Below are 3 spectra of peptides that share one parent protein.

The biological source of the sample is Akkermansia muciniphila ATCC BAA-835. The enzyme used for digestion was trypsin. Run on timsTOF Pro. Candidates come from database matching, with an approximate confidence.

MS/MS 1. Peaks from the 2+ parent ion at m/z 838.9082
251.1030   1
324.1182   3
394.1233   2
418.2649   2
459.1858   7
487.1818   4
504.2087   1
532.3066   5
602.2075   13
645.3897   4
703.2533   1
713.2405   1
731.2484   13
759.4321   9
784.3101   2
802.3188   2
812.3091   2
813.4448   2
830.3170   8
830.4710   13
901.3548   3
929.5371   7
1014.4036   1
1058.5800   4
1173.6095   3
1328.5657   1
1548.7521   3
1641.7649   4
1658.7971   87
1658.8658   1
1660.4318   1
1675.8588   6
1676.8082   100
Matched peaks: 418.2649 y4 | 532.3066 y5 +N | 645.3897 y6 +L | 759.4321 y7 +N | 830.4710 y8 +A | 929.5371 y9 +V | 1058.5800 y10 +E | 1173.6095 y11 +D | 1548.7521 y14 +PDY | 504.2087 b4 | 813.4448 y8-NH3 | 324.1182 b3-NH3 | 487.1818 b4-NH3 | 602.2075 b5-NH3 | 731.2484 b6-NH3 | 830.3170 b7-NH3 | 901.3548 b8-NH3 | 1014.4036 b9-H2O | 1328.5657 b12-H2O | 1676.8082 prec | 394.1233 int(DYD)
Plausible peptides:
1. QPDYDEVANLNSIAK (almost certain)

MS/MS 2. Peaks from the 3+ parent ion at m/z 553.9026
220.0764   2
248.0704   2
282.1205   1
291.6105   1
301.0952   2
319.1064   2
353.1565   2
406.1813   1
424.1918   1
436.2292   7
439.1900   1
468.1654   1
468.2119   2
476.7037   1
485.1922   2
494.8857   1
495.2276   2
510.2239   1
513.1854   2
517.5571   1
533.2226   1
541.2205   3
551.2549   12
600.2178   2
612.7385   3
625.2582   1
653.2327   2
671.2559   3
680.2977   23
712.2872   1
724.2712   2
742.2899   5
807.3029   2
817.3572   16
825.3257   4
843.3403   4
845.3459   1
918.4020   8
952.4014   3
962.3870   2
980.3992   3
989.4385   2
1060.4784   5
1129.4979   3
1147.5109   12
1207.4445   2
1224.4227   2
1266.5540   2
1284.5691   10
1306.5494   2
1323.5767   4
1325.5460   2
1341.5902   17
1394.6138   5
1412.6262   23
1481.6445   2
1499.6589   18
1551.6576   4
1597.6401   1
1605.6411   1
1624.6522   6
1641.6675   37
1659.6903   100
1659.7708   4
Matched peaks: 436.2292 y3 +FNR | 551.2549 y4 +D | 680.2977 y5 +E | 817.3572 y6 +H | 918.4020 y7 +T | 989.4385 y8 +A | 495.2276 y8^2+ | 1060.4784 y9 +A | 1147.5109 y10 +S | 1284.5691 y11 +H | 1341.5902 y12 +G | 1412.6262 y13 +A | 1499.6589 y14 +S | 248.0704 b2 +C[+57.0215]S | 319.1064 b3 +A | 513.1854 b5 +GH | 600.2178 b6 +S | 671.2559 b7 +A | 742.2899 b8 +A | 843.3403 b9 +T | 980.3992 b10 +H | 612.7385 b12^2+ +ED | 1129.4979 y10-H2O | 1266.5540 y11-H2O | 1323.5767 y12-H2O | 1394.6138 y13-H2O | 1481.6445 y14-H2O | 301.0952 b3-H2O | 291.6105 b6-H2O^2+ | 825.3257 b9-H2O | 962.3870 b10-H2O | 220.0764 a2 | 485.1922 a5 | 952.4014 a10 | 1659.6903 prec | 282.1205 int(GHS) | 353.1565 int(SAGH) | 439.1900 int(ATHE)
Plausible peptides:
1. C[+57.0215]SAGHSAATHEDFNR (almost certain)

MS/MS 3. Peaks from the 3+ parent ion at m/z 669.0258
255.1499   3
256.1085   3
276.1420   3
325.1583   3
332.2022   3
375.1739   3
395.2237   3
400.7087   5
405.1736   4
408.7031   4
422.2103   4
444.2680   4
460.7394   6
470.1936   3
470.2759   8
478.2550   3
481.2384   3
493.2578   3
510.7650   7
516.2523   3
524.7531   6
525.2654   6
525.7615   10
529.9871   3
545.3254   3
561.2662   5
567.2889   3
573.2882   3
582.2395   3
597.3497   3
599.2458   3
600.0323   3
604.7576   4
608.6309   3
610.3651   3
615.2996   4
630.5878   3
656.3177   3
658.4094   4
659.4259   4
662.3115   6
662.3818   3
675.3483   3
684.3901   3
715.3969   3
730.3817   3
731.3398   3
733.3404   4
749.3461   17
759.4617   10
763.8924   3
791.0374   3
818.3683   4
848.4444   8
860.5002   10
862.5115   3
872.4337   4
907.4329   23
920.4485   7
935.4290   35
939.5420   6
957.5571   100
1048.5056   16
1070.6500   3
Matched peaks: 545.3254 y5 | 658.4094 y6 +L | 759.4617 y7 +T | 860.5002 y8 +T | 957.5571 y9 +P | 1070.6500 y10 +L | 276.1420 b2 +M[+15.9949]K | 405.1736 b3 +E | 561.2662 b5 +GV | 662.3115 b6 +T | 749.3461 b7 +S | 375.1739 b7^2+ | 935.4290 b8 +W | 1048.5056 b9 +L | 524.7531 b9^2+ | 573.2882 b10^2+ +P | 939.5420 y9-H2O | 470.2759 y9-H2O^2+ | 731.3398 b7-H2O | 516.2523 b9-NH3^2+ | 615.2996 b11-NH3^2+ | 872.4337 b16-H2O^2+ | 907.4329 a8
Plausible peptides:
1. M[+15.9949]KEGVTSWLPTTLTLSPK (almost certain)

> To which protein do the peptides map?
N-acetylglucosamine-6-phosphate deacetylase (Amuc_0948, B2UQP5).

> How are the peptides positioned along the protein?
MKEGVTSWLPTTLTLSPK (86-103), QPDYDEVANLNSIAK (149-163), CSAGHSAATHEDFNR (190-204).

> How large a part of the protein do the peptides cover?
Residue count: 48 covered of 382 total (13%).